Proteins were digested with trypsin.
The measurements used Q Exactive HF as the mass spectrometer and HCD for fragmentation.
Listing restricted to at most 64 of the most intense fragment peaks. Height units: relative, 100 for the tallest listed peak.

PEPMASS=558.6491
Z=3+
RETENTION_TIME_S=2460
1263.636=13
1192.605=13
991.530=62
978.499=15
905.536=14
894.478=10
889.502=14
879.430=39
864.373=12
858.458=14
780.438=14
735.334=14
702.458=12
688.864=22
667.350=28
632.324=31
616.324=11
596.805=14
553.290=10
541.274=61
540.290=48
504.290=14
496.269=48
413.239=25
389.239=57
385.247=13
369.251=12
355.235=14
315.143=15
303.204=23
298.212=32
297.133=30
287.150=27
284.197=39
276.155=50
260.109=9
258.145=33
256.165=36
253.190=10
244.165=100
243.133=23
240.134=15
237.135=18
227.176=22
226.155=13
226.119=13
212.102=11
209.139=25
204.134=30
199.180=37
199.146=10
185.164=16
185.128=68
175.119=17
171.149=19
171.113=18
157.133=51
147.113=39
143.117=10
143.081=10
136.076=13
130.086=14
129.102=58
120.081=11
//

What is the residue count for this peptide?
Its length is 15 residues.

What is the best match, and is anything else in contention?
#1 IALLASNPNLYSNKR 0.99

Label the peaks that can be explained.
imm Y = 136.076, a2 = 157.133, y1 = 175.119, b2 = 185.128, b3 = 298.212, internal ALLA = 369.251, internal LLAS = 385.247, y8^2+ = 496.269, y4 = 504.290, y9^2+ = 553.290, y10^2+ = 596.805, y11^2+ = 632.324, y5 = 667.350, y12^2+ = 688.864, y6 = 780.438, y7 = 894.478, y8 = 991.530, y10 = 1192.605, y11 = 1263.636

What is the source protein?
Probable alpha-L-glutamate ligase (SAMN05192540_1446, A0A1H4LWL2, Maribacter dokdonensis), residues 164 to 178.

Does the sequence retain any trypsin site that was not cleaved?
1 missed, following K14.

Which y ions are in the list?
y1, y4, y5, y6, y7, y8, y9, y10, y11 and y12.